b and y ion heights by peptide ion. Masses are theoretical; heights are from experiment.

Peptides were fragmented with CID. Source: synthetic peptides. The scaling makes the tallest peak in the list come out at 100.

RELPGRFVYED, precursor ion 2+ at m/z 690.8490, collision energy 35
[263.087, 1] = y2
[286.151, 8] = b2
[355.209, 13] = b6 2+
[399.235, 10] = b3
[414.698, 4] = y6 2+
[426.151, 5] = y3
[428.743, 5] = b7 2+
[443.209, 1] = y7 2+
[478.277, 11] = b8 2+
[491.735, 2] = y8 2+
[496.288, 2] = b4
[525.219, 4] = y4
[553.309, 8] = b5
[559.809, 29] = b9 2+
[612.798, 3] = y10 2+
[624.330, 100] = b10 2+
[672.288, 29] = y5
[709.410, 4] = b6
[828.389, 3] = y6
[885.410, 4] = y7
[982.463, 24] = y8
[1095.547, 20] = y9
[1224.589, 11] = y10

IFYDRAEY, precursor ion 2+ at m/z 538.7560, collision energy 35
[182.081, 12] = y1
[261.160, 29] = b2
[269.635, 1] = y4 2+
[311.124, 1] = y2
[382.161, 2] = y3
[383.698, 2] = b6 2+
[408.680, 2] = y6 2+
[424.223, 4] = b3
[448.219, 30] = b7 2+
[482.214, 3] = y7 2+
[653.289, 11] = y5
[695.351, 2] = b5
[766.388, 12] = b6
[816.352, 100] = y6
[895.431, 30] = b7
[963.421, 8] = y7

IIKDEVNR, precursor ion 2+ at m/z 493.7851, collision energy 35
[175.119, 1] = y1
[227.175, 7] = b2
[289.162, 2] = y2
[355.270, 2] = b3
[380.701, 100] = y6 2+
[388.230, 7] = y3
[437.243, 29] = y7 2+
[470.297, 7] = b4
[517.273, 15] = y4
[599.340, 3] = b5
[632.300, 56] = y5
[698.408, 2] = b6
[760.395, 63] = y6
[812.451, 1] = b7
[873.479, 3] = y7

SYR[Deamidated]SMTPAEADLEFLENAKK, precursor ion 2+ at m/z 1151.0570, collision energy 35
[408.188, 2] = b3
[460.288, 4] = y4
[495.220, 2] = b4
[548.242, 1] = b10 2+
[589.330, 6] = y5
[702.414, 4] = y6
[703.862, 1] = y12 2+
[726.819, 1] = b13 2+
[727.308, 1] = b6
[787.907, 7] = y14 2+
[838.430, 1] = y15 2+
[849.483, 13] = y7
[903.951, 2] = y16 2+
[921.417, 2] = b16 2+
[947.467, 46] = y17 2+
[978.525, 7] = y8
[1026.009, 3] = y18 2+
[1091.609, 30] = y9
[1107.541, 7] = y19 2+
[1206.636, 9] = y10
[1210.505, 4] = b11
[1277.674, 20] = y11
[1406.716, 6] = y12
[1452.631, 2] = b13
[1477.753, 4] = y13
[1574.806, 100] = y14
[1599.700, 1] = b14
[1675.854, 26] = y15
[1806.894, 7] = y16
[1893.926, 20] = y17
[1955.869, 1] = b17